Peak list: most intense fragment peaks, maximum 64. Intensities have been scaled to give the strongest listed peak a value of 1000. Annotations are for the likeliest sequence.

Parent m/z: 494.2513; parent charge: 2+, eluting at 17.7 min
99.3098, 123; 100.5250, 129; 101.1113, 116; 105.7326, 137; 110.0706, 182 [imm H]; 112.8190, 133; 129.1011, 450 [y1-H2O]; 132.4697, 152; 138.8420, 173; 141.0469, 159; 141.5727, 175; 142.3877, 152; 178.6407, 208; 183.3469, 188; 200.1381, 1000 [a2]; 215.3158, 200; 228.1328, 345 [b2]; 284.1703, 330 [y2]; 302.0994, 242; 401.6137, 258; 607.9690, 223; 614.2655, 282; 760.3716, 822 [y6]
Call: NLANYQHK [leaning]

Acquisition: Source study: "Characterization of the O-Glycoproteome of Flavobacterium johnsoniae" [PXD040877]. Sample from Flavobacterium johnsoniae UW101. Sample conditions: strain: UW101; material: soluble fraction; extract: SDS-PAGE gel bands, trypsin digest. Digestion protease: trypsin. Data were collected on Orbitrap Fusion Lumos.